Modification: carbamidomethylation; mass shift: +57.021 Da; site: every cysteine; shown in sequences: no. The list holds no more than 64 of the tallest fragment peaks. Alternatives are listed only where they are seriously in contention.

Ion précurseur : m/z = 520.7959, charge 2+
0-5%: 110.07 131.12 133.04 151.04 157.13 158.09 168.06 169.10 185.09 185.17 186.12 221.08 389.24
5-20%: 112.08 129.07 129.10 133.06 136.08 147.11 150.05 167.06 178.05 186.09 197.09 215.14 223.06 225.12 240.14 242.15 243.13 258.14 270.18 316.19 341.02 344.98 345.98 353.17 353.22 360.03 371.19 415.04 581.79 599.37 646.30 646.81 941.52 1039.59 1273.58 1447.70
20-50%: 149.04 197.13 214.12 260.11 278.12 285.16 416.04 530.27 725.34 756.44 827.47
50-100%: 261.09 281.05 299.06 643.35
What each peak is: y_6 at 643.35; y_8 at 827.47; y_7 at 756.44; b_3 at 285.16; b_2 at 214.12; y_5 at 530.27; b_2-NH3 at 197.09; y_9 at 941.52; y_1-NH3 at 158.09; a_2 at 186.12
Peptide call: VNAIINSGPR 0.99
Modified residues: none; Calculated monoisotopic mass: 1039.5774 Da; Explained intensity: 26%; Bonds covered: 5 of 9; Protein match: Small ribosomal subunit protein uS7 (RPS5, P46782); Location: 113-122; Taxon: Homo sapiens; Precursor neutral mass: 1039.577 Da; Peptide ends: one end was not made by the enzyme

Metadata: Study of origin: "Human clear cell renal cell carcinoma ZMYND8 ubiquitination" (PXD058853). Sample from Homo sapiens. The study asks how the ubiquitin ligase adaptor SPOP modifies ZMYND8 in clear cell renal cell carcinoma and drives mTOR inhibitor resistance. For this dataset, tagged ZMYND8 was co-expressed with ubiquitin and SPOP in 293T cells and immunopurified (anti-HA or anti-Flag) to map ubiquitination sites. Experimental condition: strain: HEK293T; material: cell lysate immunoprecipitate; genotype: overexpression of tagged ZMYND8, ubiquitin and SPOP. For digestion, trypsin was used. Acquisition instrument: LTQ Orbitrap Elite. Note that fragments of known charge are reported as if singly charged.